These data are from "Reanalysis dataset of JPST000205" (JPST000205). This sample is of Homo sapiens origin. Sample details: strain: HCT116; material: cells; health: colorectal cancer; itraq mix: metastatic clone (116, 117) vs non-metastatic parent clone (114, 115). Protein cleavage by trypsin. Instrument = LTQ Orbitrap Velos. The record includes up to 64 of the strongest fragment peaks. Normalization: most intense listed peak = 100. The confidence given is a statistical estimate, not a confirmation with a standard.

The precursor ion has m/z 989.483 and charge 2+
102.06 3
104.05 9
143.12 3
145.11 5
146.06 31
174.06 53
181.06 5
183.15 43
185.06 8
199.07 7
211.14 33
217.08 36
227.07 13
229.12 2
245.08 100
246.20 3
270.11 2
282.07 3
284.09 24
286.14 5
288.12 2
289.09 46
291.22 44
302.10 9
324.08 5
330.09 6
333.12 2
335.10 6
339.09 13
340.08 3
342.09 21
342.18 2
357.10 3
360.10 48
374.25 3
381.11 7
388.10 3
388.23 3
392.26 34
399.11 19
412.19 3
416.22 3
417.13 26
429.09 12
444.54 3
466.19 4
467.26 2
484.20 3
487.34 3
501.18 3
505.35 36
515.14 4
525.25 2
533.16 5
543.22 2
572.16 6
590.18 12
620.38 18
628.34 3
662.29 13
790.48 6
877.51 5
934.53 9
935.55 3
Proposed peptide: [Acetyl]-MDEDGLPLMGSGIDLTK[iTRAQ4plex] (0.99)
Elemental formula: C81[13C]3H140N19[15N]O30S2
Monoisotopic mass: 1976.9557 Da
Matched intensity: 55%
Backbone bonds with an ion: 11 of 16
Species: Homo sapiens
Neutral mass: 1976.951 Da
Matched peaks:
102.06 3 imm E
104.05 9 imm M
143.12 3 ?
145.11 5 tag ion
146.06 31 a1
174.06 53 b1
181.06 5 ?
183.15 43 ?
185.06 8 ?
199.07 7 ?
211.14 33 ?
217.08 36 ?
227.07 13 ?
229.12 2 ?
245.08 100 ?
246.20 3 ?
270.11 2 ?
282.07 3 ?
284.09 24 internal-EDG-H2O
286.14 5 internal-DGL
288.12 2 ?
289.09 46 b2
291.22 44 y1
302.10 9 internal-EDG
324.08 5 ?
330.09 6 ?
333.12 2 ?
335.10 6 ?
339.09 13 ?
340.08 3 ?
342.09 21 internal-DED-H2O
342.18 2 internal-PLM
357.10 3 ?
360.10 48 internal-DED
374.25 3 y2-H2O
381.11 7 ?
388.10 3 ?
388.23 3 ?
392.26 34 y2
399.11 19 ?
412.19 3 ?
416.22 3 ?
417.13 26 internal-DEDG
429.09 12 ?
444.54 3 ?
466.19 4 ?
467.26 2 ?
484.20 3 ?
487.34 3 y3-H2O
501.18 3 ?
505.35 36 y3
515.14 4 b4-H2O
525.25 2 ?
533.16 5 b4
543.22 2 ?
572.16 6 b5-H2O
590.18 12 b5
620.38 18 y4
628.34 3 ?
662.29 13 ?
790.48 6 y6
877.51 5 y7
934.53 9 y8
935.55 3 ?